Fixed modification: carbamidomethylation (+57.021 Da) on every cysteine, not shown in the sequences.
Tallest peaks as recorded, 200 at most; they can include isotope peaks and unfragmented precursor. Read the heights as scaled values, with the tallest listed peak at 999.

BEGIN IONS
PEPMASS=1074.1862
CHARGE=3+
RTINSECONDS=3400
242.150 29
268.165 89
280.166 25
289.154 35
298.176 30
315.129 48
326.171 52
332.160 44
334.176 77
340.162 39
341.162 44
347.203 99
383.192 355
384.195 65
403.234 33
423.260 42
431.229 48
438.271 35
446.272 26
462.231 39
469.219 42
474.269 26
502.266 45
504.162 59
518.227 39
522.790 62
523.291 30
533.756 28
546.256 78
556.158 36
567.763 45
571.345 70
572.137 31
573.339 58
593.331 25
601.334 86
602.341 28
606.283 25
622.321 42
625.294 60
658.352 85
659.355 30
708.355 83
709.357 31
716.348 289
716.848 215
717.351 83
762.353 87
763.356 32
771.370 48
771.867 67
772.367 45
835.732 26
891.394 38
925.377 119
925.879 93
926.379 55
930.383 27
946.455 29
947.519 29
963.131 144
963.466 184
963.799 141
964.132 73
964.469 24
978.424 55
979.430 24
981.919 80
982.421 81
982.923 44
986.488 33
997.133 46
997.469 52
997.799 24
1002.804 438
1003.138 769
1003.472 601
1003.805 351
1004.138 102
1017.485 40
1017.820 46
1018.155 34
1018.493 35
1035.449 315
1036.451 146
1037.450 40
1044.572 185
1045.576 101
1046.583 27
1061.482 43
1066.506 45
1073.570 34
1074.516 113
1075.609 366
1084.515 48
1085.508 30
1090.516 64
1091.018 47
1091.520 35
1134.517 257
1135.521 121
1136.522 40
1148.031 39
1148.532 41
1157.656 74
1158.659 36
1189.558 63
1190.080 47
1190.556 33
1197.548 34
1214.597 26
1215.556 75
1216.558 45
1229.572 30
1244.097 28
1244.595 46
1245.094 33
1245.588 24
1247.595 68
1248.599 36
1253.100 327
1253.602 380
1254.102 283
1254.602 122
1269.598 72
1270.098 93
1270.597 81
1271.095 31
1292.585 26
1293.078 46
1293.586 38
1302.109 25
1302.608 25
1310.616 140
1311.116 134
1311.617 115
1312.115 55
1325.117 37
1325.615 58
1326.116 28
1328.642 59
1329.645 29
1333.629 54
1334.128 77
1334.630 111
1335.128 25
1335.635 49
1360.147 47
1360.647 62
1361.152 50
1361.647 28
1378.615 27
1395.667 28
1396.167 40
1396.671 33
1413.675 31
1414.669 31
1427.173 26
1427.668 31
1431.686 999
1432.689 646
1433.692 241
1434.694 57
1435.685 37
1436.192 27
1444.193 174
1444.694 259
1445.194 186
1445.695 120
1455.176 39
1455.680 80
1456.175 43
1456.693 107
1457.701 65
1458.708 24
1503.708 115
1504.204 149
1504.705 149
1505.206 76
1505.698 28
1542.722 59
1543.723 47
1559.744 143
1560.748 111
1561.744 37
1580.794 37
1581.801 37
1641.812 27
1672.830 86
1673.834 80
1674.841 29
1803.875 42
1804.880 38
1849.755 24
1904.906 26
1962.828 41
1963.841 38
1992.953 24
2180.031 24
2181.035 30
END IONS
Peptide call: GIYPAVDPLDSTSTMLQPSIVGSEHYDTAR
P(correct): 99%
Molecular formula: C140H218N36O49S; Monoisotopic mass: 3219.5394 Da; Precursor error: -0.8 ppm; Share of listed intensity explained: 53%; Bond coverage: 22 of 29; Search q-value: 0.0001; Protein: ATP synthase subunit beta (atpD, P26527); Organism: Synechocystis sp.; Precursor neutral mass: 3219.537 Da; Stretches of unproven order: G1-I2, P8-L9, S11-S13, P18-S19, T28-R30
Fragment matches: 242.150: internal-LQ | 268.165: internal-PAV | 280.166: internal-PSI-H2O | 298.176: internal-PSI | 326.171: internal-DPL | 332.160: internal-YPA | 334.176: b3 | 347.203: y3 | 383.192: internal-PAVD | 384.195: internal-PAVD isotope | 403.234: a4 | 431.229: b4 | 462.231: y4 | 474.269: a5 | 502.266: b5 | 518.227: y9 2+ | 567.763: y10 2+ | 573.339: a6 | 593.331: internal-PAVDPL | 601.334: b6 | 602.341: b6 isotope | 625.294: y5 | 762.353: y6 | 763.356: y6 isotope | 771.370: y14-H2O 2+ | 771.867: y14-NH3 2+ | 772.367: y14-NH3 2+ isotope | 891.394: y7 | 963.131: y27 3+ | 963.466: y27 3+ isotope | 963.799: y27 3+ 2nd isotope | 964.132: y27 3+ 3rd isotope | 978.424: y8 | 979.430: y8 isotope | 1017.485: y28 3+ | 1017.820: y28 3+ isotope | 1018.155: y28 3+ 2nd isotope | 1018.493: y28 3+ 3rd isotope | 1035.449: y9 | 1036.451: y9 isotope | 1037.450: y9 2nd isotope | 1090.516: y20 2+ | 1091.018: y20 2+ isotope | 1091.520: y20 2+ 2nd isotope | 1134.517: y10 | 1135.521: y10 isotope | 1136.522: y10 2nd isotope | 1148.031: y21 2+ | 1148.532: y21 2+ isotope | 1244.097: y23-H2O 2+ | 1244.595: y23-H2O 2+ isotope | 1245.094: y23-H2O 2+ 2nd isotope | 1245.588: y23-H2O 2+ 3rd isotope | 1247.595: y11 | 1248.599: y11 isotope | 1253.100: y23 2+ | 1253.602: y23 2+ isotope | 1254.102: y23 2+ 2nd isotope | 1254.602: y23 2+ 3rd isotope | 1302.109: y24-NH3 2+ | 1302.608: y24-NH3 2+ isotope | 1310.616: y24 2+ | 1311.116: y24 2+ isotope | 1311.617: y24 2+ 2nd isotope | 1312.115: y24 2+ 3rd isotope | 1360.147: y25 2+ | 1360.647: y25 2+ isotope | 1361.152: y25 2+ 2nd isotope | 1361.647: y25 2+ 3rd isotope | 1395.667: y26 2+ | 1396.167: y26 2+ isotope | 1396.671: y26 2+ 2nd isotope | 1413.675: y13-H2O | 1414.669: y13-NH3 | 1431.686: y13 | 1432.689: y13 isotope | 1433.692: y13 2nd isotope | 1434.694: y13 3rd isotope | 1444.193: y27 2+ | 1444.694: y27 2+ isotope | 1445.194: y27 2+ 2nd isotope | 1445.695: y27 2+ 3rd isotope | 1542.722: y14-NH3 | 1543.723: y14-NH3 isotope | 1559.744: y14 | 1560.748: y14 isotope | 1561.744: y14 2nd isotope | 1672.830: y15 | 1673.834: y15 isotope | 1674.841: y15 2nd isotope | 1803.875: y16 | 1804.880: y16 isotope | 1904.906: y17 | 2180.031: y20 | 2181.035: y20 isotope

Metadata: The sample material stems from Synechocystis sp. PCC 6803 substr. GT-I. Conditions of this sample: strain: PCC 6803 substrain GT-I; material: cells; medium: BG-11; setting: turbidostat photobioreactor, artificial day-night light regime, 7% CO2. enzyme=trypsin. MS2 spectra: HCD, acquired on Q Exactive HF.